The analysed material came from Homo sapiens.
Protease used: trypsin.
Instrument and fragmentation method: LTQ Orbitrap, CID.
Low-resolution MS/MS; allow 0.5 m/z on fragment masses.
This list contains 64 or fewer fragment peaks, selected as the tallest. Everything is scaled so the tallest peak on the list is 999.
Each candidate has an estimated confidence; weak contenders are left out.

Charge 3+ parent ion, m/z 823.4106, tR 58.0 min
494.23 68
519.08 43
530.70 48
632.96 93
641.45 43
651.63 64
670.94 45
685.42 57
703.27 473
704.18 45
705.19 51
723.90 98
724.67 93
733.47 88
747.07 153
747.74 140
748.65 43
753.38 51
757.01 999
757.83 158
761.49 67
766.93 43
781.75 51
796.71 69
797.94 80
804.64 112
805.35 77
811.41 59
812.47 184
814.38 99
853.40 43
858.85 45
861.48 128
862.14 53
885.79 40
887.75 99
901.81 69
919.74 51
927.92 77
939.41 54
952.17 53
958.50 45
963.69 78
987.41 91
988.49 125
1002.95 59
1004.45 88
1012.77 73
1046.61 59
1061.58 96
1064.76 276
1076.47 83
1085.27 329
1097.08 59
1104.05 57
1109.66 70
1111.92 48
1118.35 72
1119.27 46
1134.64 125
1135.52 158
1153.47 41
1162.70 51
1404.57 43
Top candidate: SIVGGSDHSSHPFGVQEPGVFISK
Posterior probability: 99%
Elemental formula: C110H166N30O35; Calculated mass: 2467.2132 Da; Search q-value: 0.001; Source protein: Protein scribble homolog (SCRIB, Q14160); Location: 1017-1040; Protein's organism: Homo sapiens
Fragment assignments:
757.01  y(22) 3+
703.27  y(13) 2+
1085.27  y(21) 2+
1064.76  b(11)
812.47  a(9)
747.74  y(7)
861.48  b(17) 2+
1134.64  y(22) 2+
723.90  b(15)-H2O 2+ or y(21) 3+
1061.58  b(21) 2+
1004.45  y(9)
1118.35  b(22) 2+
494.23  y(4)
1046.61  b(11)-H2O
753.38  b(8)
748.65  y(7) M+1